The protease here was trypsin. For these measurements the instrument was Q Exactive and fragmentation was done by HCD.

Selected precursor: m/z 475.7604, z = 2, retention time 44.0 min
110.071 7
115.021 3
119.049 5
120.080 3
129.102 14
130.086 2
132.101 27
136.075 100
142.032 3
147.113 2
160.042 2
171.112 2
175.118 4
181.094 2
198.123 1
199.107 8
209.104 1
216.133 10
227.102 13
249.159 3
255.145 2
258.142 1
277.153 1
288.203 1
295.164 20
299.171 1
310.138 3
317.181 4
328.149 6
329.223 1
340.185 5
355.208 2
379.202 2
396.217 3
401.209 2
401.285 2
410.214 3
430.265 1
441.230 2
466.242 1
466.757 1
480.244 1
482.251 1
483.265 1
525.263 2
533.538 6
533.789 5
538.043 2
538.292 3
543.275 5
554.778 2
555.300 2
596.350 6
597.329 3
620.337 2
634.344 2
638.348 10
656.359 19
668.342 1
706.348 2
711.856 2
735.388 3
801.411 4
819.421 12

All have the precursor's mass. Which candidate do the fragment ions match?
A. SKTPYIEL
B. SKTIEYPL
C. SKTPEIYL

Candidate C. b and y ion matches: 7 for A, 8 for B and 10 for C.

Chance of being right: 0.95
Peaks accounted for: 132.101 -> y1; 295.164 -> y2; 634.344 -> y5; 735.388 -> y6; 216.133 -> b2; 317.181 -> b3; 543.275 -> b5; 656.359 -> b6; 819.421 -> b7; 410.214 -> b7(2+); 277.153 -> y2-H2O; 198.123 -> b2-H2O; 199.107 -> b2-NH3; 299.171 -> b3-H2O; 525.263 -> b5-H2O; 638.348 -> b6-H2O; 801.411 -> b7-H2O; 401.209 -> b7-H2O(2+); 466.757 -> precursor-H2O(2+); 227.102 -> int PE; 310.138 -> int TPE-H2O; 328.149 -> int TPE; 340.185 -> int PEI; 441.230 -> int TPEI; 136.075 -> imm(Y)